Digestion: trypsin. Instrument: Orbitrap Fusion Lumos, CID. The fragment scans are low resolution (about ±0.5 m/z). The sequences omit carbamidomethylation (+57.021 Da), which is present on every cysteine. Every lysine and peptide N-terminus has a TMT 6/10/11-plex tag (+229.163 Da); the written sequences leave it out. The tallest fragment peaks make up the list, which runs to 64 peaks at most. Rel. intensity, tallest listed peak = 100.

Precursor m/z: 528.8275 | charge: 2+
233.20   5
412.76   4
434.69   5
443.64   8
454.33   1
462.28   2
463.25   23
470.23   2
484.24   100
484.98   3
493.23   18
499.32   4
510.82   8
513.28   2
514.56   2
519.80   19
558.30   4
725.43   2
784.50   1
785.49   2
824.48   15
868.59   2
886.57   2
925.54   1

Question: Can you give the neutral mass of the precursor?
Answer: 1055.640 Da = 2 × (m/z − 1.00728).

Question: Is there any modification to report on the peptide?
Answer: Modifications to report: none.

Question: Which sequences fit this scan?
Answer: {"VGLPEVTL": "99%"}

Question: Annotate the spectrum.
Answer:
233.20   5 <y2>
412.76   4 <?>
434.69   5 <?>
443.64   8 <?>
454.33   1 <?>
462.28   2 <?>
463.25   23 <?>
470.23   2 <?>
484.24   100 <?>
484.98   3 <?>
493.23   18 <?>
499.32   4 <b3>
510.82   8 <?>
513.28   2 <?>
514.56   2 <?>
519.80   19 <prec-H2O++>
558.30   4 <y5>
725.43   2 <b5>
784.50   1 <?>
785.49   2 <?>
824.48   15 <b6>
868.59   2 <?>
886.57   2 <?>
925.54   1 <b7>

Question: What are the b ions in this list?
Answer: b3, b5, b6 and b7.

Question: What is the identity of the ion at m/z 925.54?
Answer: Peak at m/z 925.54, assigned b7: the first 7 residues (VGLPEVT), charge 1+.

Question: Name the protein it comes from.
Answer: Peroxisomal bifunctional enzyme (Ehhadh, P07896), residues 119 to 126.

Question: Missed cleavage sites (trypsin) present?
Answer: There are none.